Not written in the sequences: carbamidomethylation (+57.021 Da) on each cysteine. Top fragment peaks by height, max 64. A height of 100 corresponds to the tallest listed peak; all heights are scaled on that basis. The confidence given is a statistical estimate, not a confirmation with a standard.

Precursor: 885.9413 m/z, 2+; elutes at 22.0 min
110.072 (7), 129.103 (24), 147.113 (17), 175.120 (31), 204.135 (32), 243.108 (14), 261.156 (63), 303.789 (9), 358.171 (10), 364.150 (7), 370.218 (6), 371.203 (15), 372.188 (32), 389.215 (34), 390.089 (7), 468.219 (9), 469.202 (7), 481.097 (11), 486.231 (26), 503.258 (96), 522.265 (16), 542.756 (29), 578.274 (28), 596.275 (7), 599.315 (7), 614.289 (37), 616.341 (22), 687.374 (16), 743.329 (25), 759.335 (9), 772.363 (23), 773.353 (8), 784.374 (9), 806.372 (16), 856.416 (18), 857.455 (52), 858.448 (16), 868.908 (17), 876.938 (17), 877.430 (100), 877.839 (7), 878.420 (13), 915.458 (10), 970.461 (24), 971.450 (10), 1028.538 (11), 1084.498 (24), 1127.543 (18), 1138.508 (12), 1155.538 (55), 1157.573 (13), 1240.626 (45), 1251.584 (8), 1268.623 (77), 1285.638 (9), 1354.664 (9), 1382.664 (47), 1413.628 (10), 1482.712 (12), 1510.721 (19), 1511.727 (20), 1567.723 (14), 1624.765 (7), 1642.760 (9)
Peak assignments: 147.113 (y1 +K); 204.135 (y2 +G); 261.156 (y3 +G); 389.215 (y4 +Q); 503.258 (y5 +N); 616.341 (y6 +I); 687.374 (y7 +A); 915.458 (y9 +NN); 1028.538 (y10 +L); 1157.573 (y11 +E); 370.218 (b4); 614.289 (b6 +ED); 743.329 (b7 +E); 856.416 (b8 +L); 970.461 (b9 +N); 1084.498 (b10 +N); 542.756 (b10++); 1155.538 (b11 +A); 578.274 (b11++); 1268.623 (b12 +I); 1382.664 (b13 +N); 1510.721 (b14 +Q); 1567.723 (b15 +G); 784.374 (b15++); 1624.765 (b16 +G); 129.103 (y1-H2O); 371.203 (y4-H2O); 372.188 (y4-NH3); 486.231 (y5-NH3); 599.315 (y6-NH3); 596.275 (b6-H2O); 1138.508 (b11-NH3); 1251.584 (b12-NH3); 1127.543 (a11); 1240.626 (a12); 1354.664 (a13); 876.938 (prec-H2O++); 877.430 (prec-NH3++); 243.108 (int NQ); 1511.727 (b14 iso1)
Peptide candidates:
* AAAREDELNNAINQGGK	99%
Precursor mass error: +1.4 ppm
Matched intensity: 77%
Bonds covered: 12 of 16
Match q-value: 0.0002
Protein match: Nesprin-1-like (LOC116308019, A0A6P8J3K3)
Residues whose order the peaks leave open: A1-R4, E5-D6

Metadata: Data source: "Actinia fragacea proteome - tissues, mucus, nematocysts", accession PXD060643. The sample analysed here came from Actinia fragacea. Sample details: extract: SDT buffer protein extract, trypsin digest. Digestion: trypsin. Instrument and fragmentation method: Q Exactive HF, HCD.